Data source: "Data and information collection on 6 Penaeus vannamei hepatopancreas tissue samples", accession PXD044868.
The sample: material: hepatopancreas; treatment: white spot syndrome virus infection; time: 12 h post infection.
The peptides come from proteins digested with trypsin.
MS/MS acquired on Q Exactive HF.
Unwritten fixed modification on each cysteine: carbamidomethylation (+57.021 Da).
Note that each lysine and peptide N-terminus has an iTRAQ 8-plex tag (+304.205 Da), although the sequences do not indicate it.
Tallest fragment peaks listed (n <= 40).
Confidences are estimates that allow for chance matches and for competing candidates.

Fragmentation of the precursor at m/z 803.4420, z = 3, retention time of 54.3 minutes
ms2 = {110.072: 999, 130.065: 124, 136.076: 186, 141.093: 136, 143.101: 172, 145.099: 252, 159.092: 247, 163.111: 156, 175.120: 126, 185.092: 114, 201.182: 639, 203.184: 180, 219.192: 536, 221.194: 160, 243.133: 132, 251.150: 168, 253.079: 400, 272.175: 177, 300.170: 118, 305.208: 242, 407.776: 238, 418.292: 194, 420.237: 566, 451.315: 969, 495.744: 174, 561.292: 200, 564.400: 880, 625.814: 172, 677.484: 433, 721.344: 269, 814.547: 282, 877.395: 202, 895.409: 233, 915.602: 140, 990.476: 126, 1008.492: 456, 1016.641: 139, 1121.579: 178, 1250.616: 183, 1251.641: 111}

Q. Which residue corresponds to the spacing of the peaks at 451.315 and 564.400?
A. A gap of 113.085 fits leucine or isoleucine (L/I), residue mass 113.084.

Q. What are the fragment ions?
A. 110.07 = immonium H | 159.09 = immonium W | 243.13 = internal LE | 251.15 = internal HL | 407.78 = y4^2 | 420.24 = b1 | 451.32 = y1 | 564.40 = y2 | 677.48 = y3 | 721.34 = b3 | 814.55 = y4 | 877.40 = b5-18 | 895.41 = b5 | 915.60 = y5 | 990.48 = b6-18 | 1008.49 = b6 | 1016.64 = y6 | 1121.58 = b7 | 1250.62 = b8

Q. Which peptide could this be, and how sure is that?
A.
* DWDSSLLEAATTHLLK [near certain]

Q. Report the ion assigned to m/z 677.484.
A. m/z 677.484 is due to y3, that is, the last 3 residues (LLK), charge 1+.